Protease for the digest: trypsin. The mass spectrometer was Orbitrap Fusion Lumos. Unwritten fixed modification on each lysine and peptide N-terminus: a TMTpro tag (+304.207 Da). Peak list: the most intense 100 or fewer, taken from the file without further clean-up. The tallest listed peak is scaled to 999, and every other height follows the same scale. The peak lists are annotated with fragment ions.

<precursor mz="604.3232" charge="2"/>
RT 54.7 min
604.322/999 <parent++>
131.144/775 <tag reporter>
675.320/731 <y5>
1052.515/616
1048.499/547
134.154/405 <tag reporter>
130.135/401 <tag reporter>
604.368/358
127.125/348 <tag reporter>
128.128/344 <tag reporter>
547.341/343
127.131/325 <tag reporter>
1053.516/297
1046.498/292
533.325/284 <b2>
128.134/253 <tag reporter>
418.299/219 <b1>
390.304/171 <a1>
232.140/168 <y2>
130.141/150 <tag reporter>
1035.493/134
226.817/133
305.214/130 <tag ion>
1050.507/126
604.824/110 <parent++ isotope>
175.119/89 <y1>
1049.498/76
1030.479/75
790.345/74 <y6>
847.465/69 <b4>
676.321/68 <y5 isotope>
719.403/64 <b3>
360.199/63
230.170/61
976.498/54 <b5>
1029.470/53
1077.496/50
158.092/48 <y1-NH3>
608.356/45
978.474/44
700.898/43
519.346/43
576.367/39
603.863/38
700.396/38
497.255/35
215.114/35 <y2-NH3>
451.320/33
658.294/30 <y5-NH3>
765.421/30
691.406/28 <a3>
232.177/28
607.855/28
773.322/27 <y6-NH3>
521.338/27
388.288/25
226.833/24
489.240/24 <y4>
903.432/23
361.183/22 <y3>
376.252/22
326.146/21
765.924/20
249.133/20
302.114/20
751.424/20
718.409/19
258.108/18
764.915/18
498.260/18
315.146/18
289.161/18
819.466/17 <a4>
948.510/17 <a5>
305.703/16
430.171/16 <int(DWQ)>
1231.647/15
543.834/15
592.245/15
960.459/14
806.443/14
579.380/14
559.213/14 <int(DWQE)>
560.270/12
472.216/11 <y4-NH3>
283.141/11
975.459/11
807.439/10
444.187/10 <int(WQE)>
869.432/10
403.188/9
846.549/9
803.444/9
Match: IDWQEGR, probability 0.99
Modifications: only the fixed ones; Chemical formula: C47[13C]7H83N13[15N]2O16; Matched intensity: 61%; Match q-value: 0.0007; Neutral mass: 1206.632 Da